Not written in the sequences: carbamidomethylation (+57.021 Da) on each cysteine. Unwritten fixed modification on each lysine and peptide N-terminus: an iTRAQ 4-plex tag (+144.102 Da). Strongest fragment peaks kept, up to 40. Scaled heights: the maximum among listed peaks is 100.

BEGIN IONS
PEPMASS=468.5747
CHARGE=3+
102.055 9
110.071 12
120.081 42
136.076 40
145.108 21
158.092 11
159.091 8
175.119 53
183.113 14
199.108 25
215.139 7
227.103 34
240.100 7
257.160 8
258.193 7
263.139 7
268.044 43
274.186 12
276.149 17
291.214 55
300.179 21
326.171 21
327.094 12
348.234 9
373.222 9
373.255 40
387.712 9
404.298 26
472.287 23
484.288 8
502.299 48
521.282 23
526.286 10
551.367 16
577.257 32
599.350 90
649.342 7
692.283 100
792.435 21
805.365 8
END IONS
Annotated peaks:
y1+ +R	175.12
y2+ +V	274.19
y3+ +V	373.26
y4+ +E	502.30
y5+ +P	599.35
y5++	300.18
b1+ +M	276.15
b3+ +WD	577.26
b4+ +D	692.28
b5+ +L	805.37
y1-NH3+	158.09
y2-NH3+	257.16
y4-H2O+	484.29
PE-CO internal	199.11
PE internal	227.10
DLP internal	326.17
immonium E	102.06
immonium W	159.09
tag ion	145.11
ID: MWDDLPEVVR
Match probability: 99%
Runners-up: none found
Mass error: -1.0 ppm; Share of listed intensity explained: 59%; Bonds covered: 8 of 9; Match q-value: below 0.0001; Source protein: D-beta-hydroxybutyrate dehydrogenase, mitochondrial (Bdh1, Q80XN0); Protein positions: 260-269; Organism: Mus musculus

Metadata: Sample from Mus musculus. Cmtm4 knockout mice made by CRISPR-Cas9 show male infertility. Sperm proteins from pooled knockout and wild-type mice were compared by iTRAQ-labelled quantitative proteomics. Recorded for this sample: material: sperm; itraq mix: Cmtm4 knockout and wild type. Digestion: trypsin. The spectra were recorded on Q Exactive.